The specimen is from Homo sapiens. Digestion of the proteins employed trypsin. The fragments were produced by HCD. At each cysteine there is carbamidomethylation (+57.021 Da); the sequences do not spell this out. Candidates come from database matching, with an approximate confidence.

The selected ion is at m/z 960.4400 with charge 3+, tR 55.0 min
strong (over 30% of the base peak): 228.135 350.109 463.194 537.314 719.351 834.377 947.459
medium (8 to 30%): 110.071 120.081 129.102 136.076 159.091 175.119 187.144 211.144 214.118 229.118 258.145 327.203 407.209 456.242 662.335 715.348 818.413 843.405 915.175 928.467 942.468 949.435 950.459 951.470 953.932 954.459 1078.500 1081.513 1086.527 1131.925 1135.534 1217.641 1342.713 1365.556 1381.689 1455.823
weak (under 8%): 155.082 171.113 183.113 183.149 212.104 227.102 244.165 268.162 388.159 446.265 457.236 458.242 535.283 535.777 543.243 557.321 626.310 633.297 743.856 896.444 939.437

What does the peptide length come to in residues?
It contains 27 residues.

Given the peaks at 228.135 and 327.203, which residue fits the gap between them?
That is a gap of 99.068, so it matches valine (V) (residue mass 99.068).

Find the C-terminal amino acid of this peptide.
Arginine, written R.

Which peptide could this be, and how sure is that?
VQVEMGAQVLDVNMDDGMLDGPSAMTR (confident, 99%)

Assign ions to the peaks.
* 175.119 = y1
* 407.209 = y3
* 662.335 = y6
* 719.351 = y7
* 834.377 = y8
* 947.459 = y9
* 1078.500 = y10
* 1135.534 = y11
* 1365.556 = y13
* 228.135 = b2
* 327.203 = b3
* 456.242 = b4
* 715.348 = b7
* 843.405 = b8
* 942.468 = b9
* 155.082 = GP internal
* 214.118 = VN internal
* 229.118 = VE internal

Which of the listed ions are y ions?
y1, y3, y6, y7, y8, y9, y10, y11 and y13.

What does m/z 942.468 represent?
The signal at m/z 942.468 is annotated b9: the first 9 residues (VQVEMGAQV), charge 1+.

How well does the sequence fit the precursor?
Taking 960.4396 as the calculated m/z, the error equals +0.4 ppm.

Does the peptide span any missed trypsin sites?
None were missed.